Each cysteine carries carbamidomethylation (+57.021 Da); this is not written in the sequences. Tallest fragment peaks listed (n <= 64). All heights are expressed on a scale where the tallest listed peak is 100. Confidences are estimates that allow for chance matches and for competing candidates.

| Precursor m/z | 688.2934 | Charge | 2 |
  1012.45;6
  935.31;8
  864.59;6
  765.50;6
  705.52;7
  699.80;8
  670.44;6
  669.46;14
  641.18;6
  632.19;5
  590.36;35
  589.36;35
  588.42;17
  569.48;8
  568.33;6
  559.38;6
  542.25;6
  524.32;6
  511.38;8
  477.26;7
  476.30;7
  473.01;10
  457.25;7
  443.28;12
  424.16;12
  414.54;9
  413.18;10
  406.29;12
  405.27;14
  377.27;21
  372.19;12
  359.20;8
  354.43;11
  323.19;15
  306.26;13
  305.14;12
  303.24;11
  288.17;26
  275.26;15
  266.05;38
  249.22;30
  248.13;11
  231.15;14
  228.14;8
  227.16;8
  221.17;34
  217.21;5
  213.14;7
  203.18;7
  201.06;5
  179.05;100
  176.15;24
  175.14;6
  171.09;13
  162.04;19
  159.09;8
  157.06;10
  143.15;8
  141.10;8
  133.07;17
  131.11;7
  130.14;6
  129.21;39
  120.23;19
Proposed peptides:
1. FTGVASGSTGSTGSC (prob. 99%)
PTMs: only the fixed ones; Source protein: Serine/threonine-protein kinase tousled-like 1 (TLK1, Q9UKI8); Species: Homo sapiens; Specificity: one end was not made by the enzyme
Fragment matches: 179.05 [y1] | 221.17 [a2] | 231.15 [b2-H2O] | 248.13 [y2-H2O] | 249.22 [b2] | 266.05 [y2] | 288.17 [b3-H2O] | 305.14 [y3-H2O] | 306.26 [b3] | 323.19 [y3] | 377.27 [a4] | 405.27 [b4] | 424.16 [y4] | 476.30 [b5] | 511.38 [y5] | 568.33 [y6] | 669.46 [y7] | 670.44 [y7 13C]

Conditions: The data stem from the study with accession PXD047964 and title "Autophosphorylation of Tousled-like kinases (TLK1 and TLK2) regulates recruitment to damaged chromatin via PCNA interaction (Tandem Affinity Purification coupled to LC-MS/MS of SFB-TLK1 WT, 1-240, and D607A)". This one is from Homo sapiens. The sample: strain: HEK293T; material: cells; treatment: tandem affinity purification with SFB-TLK1 bait; extract: streptavidin and S-protein affinity purified complexes. Proteins were subjected to digestion with trypsin. Data acquired on Orbitrap Fusion Lumos. Expect fragment mass errors of up to 0.5 m/z.